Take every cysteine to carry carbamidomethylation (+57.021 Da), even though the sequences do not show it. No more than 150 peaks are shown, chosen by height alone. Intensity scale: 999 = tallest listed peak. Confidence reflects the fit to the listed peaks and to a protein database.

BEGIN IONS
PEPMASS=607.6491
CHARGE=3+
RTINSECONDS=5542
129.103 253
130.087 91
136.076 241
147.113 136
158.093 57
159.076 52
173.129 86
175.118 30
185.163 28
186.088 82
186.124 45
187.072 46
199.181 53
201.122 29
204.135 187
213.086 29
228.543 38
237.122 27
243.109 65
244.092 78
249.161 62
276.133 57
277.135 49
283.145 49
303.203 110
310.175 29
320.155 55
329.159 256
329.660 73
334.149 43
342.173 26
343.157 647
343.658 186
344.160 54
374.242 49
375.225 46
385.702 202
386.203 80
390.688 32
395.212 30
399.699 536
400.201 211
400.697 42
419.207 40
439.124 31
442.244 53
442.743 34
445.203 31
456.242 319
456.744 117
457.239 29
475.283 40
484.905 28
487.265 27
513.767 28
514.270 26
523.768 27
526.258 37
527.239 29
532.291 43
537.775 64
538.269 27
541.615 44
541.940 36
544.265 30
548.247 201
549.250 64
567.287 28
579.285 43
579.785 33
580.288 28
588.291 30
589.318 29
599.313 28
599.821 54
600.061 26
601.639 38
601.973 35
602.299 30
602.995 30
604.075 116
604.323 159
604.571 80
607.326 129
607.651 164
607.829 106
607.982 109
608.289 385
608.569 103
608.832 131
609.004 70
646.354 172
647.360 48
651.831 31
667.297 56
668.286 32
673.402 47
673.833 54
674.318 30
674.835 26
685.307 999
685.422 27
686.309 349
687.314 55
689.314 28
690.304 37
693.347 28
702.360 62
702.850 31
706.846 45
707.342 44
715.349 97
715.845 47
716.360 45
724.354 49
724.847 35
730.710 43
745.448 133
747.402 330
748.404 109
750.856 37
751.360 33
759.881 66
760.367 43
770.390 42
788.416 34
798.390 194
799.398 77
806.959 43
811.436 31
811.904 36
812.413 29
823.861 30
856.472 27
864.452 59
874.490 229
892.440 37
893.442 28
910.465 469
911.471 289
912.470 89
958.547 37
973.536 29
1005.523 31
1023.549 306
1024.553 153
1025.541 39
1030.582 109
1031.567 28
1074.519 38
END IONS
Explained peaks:
147.113  y1+
204.135  y2+
303.203  y3+
374.242  y4+
646.354  y7+
747.402  y8+
910.465  y9+
1023.549  y10+
548.247  b4+
685.307  b5+
343.157  b5++
798.390  b6+
399.699  b6++
456.242  b7++
537.775  b8++
673.833  b11++
724.354  b12++
129.103  y1-H2O+
130.087  y1-NH3+
186.124  y2-H2O+
667.297  b5-H2O+
668.286  b5-NH3+
334.149  b5-H2O++
715.349  b12-H2O++
607.651  precursor+++
159.076  int(TG)
344.160  int(GNTA)
386.203  int(NTAV)
419.207  int(RFD)
136.076  Imm-Y
343.658  b5++ 13C
400.201  b6++ 13C
456.744  b7++ 13C
549.250  b4+ 13C
607.982  precursor+++ 13C
647.360  y7+ 13C
686.309  b5+ 13C
687.314  b5+ 13C2
715.845  b12-H2O++ 13C
748.404  y8+ 13C
799.398  b6+ 13C
911.471  y9+ 13C
912.470  y9+ 13C2
1024.553  y10+ 13C
Candidate peptides:
1) Q[Deamidated]RFDHILYTGNTAVGK (95%)
Elemental formula: C81H125N23O25
Monoisotopic mass: 1819.9217 Da
Observed mass: 1819.925 Da

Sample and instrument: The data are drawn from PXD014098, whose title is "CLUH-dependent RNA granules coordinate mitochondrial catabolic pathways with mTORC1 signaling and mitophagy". This one is from Mus musculus. The study asks how the mRNA-binding protein CLUH organises mitochondrial metabolism in liver cells in response to nutrients. Label-free proteomics compared primary hepatocytes from liver-specific Cluh knockout mice and wild-type littermates, under basal glucose-rich medium and after 2 h of HBSS starvation. Sample conditions: material: primary hepatocytes; genotype: liver-specific Cluh knockout. Proteolysis was carried out with trypsin. MS/MS on Q Exactive, fragmentation by HCD.